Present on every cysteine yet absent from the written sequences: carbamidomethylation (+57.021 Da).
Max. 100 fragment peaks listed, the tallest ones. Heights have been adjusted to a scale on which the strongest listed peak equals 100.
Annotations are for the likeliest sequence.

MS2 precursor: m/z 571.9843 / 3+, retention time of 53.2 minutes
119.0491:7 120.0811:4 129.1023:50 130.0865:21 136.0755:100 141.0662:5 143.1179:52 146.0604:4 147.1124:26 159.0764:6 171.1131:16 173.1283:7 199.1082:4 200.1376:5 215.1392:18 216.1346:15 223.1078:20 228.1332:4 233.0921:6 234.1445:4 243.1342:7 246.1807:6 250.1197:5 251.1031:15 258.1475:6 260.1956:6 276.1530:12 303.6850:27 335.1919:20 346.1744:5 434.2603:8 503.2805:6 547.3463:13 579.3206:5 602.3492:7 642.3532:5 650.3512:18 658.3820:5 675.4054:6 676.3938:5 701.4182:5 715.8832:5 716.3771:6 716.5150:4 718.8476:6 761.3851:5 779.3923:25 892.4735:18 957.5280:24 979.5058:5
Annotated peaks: a2+ 143.1179 | y1-H2O+ 129.1023 | y1+ 147.1124 | y9+ 957.5280 | y1-NH3+ 130.0865 | b2+ 171.1131 | y2+ 276.1530 | y5+ 602.3492 | y2-H2O+ 258.1475 | y4+ 503.2805 | y13++ 715.8832 | y6+ 701.4182 | y12-H2O++ 642.3532
Proposed peptide: GLLEESKGAQVVNLEK, 0.99
PTMs: none
Molecular formula: C74H128N20O26
Error: +0.1 ppm
Matched intensity: 35%
Backbone bonds with an ion: 8 of 15
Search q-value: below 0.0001
Protein match: Arginine--tRNA ligase (argS, Q8DRW2)
Position in protein: 274-289
Precursor neutral mass: 1712.931 Da
Order not shown by the fragments: G1-L2, E4-K7, G8-Q10, N13-L14
Probable second peptide in the scan: GEGTTIDGGSYQLVTSK (3+, m/z 571.62): y2+ 234.1445 | y3+ 335.1919 | y4+ 434.2603 | y5+ 547.3463 | y6+ 675.4054

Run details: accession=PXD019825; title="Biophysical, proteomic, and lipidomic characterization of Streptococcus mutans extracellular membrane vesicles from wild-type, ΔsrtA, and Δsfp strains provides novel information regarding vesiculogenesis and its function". Sample species: Streptococcus mutans serotype C. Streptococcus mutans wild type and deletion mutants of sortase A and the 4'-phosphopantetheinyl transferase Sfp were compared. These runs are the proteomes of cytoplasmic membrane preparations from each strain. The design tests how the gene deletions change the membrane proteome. Experimental condition: material: cytoplasmic membrane; medium: Terleckyj defined medium; genotype: wild type. The proteins had been digested by trypsin. Acquisition instrument: Q Exactive HF.